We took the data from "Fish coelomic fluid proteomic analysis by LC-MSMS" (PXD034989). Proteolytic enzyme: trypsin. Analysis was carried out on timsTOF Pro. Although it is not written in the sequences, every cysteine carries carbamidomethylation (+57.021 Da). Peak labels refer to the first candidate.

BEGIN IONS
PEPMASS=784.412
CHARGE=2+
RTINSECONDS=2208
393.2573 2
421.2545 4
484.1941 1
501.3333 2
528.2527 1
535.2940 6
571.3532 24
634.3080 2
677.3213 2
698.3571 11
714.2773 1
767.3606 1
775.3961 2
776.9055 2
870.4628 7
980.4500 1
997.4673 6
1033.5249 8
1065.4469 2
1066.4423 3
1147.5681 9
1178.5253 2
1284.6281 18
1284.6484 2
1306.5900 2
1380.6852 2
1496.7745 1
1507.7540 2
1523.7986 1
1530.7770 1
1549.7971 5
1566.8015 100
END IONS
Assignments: 571.3532 y5 | 1284.6281 y11 | 698.3571 b6 | 1147.5681 y10 | 1033.5249 y9 | 870.4628 y8 | 997.4673 b9 | 535.2940 b5 | 421.2545 b4 | 634.3080 y11-NH3^2+ | 1380.6852 y12-NH3 | 393.2573 a4 | 528.2527 LHNY internal | 1496.7745 y13 | 980.4500 b9-NH3
ID: AVLHNYSPDPVTVR
Assignment confidence: good, 90%
Modifications: none
Molecular formula: C70H110N20O21
Explained intensity: 44%
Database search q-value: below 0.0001
Precursor neutral mass: 1566.809 Da
Looks chimeric with: RIYEDSDADLQLK/2 at m/z 783.39, with 501.3333 y4 | 677.3213 b5 | 1065.4469 b9 | 1178.5253 b10 | 1306.5900 b11